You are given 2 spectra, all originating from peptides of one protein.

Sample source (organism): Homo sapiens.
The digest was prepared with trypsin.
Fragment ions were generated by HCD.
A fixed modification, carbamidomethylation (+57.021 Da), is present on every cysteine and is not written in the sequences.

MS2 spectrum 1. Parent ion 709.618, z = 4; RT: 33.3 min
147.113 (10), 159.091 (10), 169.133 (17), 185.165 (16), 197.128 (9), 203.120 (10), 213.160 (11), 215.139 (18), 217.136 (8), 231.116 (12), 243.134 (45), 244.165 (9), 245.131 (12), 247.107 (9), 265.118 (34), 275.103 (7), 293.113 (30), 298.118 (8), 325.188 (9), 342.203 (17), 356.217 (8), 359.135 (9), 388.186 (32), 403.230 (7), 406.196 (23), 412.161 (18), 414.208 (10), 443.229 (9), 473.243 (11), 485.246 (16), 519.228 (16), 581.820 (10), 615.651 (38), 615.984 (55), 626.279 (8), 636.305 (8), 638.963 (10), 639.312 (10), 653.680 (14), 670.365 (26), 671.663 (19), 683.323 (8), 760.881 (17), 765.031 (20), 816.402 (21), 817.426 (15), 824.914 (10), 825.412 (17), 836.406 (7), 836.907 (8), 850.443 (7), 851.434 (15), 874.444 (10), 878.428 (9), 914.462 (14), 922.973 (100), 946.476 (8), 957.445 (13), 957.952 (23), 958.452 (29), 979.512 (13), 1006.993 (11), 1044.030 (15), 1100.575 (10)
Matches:
- EYLMVIEIPVQGWDHGTTHLINAAK [99%]
Ion assignments: 922.973 [y17++], 615.984 [y17+++ M+1], 243.134 [IE internal], 615.651 [y17+++], 265.118 [a2], 388.186 [b3-H2O], 293.113 [b2], 406.196 [b3], 816.402 [y15-NH3++], 215.139 [IE-CO internal], 342.203 [VIE internal], 169.133 [PV-CO internal], 760.881 [y14++], 825.412 [y15++ M+1], 185.165 [VI-CO internal], 519.228 [b4-H2O], 1044.030 [y19++], 914.462 [y17-NH3++], 979.512 [y18++], 245.131 [LM internal], 231.116 [MV internal], 213.160 [VI internal], 473.243 [MVIE internal], 824.914 [y15++], 147.113 [y1], 159.091 [imm W], 1100.575 [y20++], 874.444 [y16++], 203.120 [MV-CO internal], 581.820 [y11++], 325.188 [PVQ internal], 878.428 [b7], 197.128 [PV internal], 359.135 [GWD internal], 636.305 [b5], 356.217 [IEI internal], 217.136 [LM-CO internal], 275.103 [b2-H2O], 403.230 [y4]

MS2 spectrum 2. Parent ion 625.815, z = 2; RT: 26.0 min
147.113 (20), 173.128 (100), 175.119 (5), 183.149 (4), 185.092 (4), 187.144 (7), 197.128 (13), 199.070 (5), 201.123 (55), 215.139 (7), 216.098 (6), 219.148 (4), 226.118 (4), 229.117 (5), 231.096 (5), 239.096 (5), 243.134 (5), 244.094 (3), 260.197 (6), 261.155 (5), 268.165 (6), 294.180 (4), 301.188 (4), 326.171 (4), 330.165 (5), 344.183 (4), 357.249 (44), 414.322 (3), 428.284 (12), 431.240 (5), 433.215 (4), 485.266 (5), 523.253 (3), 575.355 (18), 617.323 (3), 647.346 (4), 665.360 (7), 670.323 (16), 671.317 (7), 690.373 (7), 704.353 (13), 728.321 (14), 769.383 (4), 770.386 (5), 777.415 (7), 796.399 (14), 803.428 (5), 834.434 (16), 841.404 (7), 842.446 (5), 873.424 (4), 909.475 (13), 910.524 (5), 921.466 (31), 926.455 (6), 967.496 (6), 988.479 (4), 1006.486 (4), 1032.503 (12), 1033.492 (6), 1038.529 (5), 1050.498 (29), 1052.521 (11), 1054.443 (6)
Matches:
- SLESGSN(+0.98)FAPLK [99%]
Ion assignments: 173.128 [a2], 201.123 [b2], 357.249 [y3], 921.466 [y9], 147.113 [y1], 575.355 [y5], 834.434 [y8], 428.284 [y4], 1032.503 [y10-H2O], 777.415 [y7], 215.139 [LE-CO internal], 260.197 [y2], 330.165 [b3], 243.134 [LE internal]

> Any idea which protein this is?
Tumor necrosis factor alpha-induced protein 3 (TNFAIP3, P21580).

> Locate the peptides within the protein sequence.
SLESGSNFAPLK (217-228), EYLMVIEIPVQGWDHGTTHLINAAK (305-329).

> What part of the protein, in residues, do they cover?
37 of 790 residues (5%).